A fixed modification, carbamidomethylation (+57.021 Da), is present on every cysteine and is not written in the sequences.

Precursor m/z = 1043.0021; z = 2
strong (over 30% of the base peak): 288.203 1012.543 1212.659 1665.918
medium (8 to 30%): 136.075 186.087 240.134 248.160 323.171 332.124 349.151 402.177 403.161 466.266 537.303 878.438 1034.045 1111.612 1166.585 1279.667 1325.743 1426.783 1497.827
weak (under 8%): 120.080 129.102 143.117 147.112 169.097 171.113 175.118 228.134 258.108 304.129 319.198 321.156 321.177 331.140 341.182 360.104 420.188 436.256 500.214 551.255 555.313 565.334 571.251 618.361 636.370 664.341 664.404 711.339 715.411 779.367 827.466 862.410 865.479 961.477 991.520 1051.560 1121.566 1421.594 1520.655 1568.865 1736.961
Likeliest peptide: GLNDEEFLDSHYVVFATK selected as M+1
Posterior probability: 85%
Chemical formula: C95H138N22O31; Observed mass: 2083.990 Da (M+1 peak); Residues whose order the peaks leave open: G1-L2, N3-F7, S10-H11
Interpreted peaks:
mz,ion
120.080,imm(F)
129.102,y1-H2O
136.075,imm(Y)
143.117,a2
147.112,y1
171.113,b2
248.160,y2
319.198,y3
466.266,y4
565.334,y5
664.404,y6
827.466,y7
1051.560,y9
1166.585,y10
1279.667,y11

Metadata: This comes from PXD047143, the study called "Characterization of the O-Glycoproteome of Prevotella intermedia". Organism(s): Prevotella intermedia ATCC 25611 = DSM 20706. The sample: strain: ATCC 25611. Peptides were generated by digestion with trypsin. The peptides were measured on Orbitrap Fusion Lumos.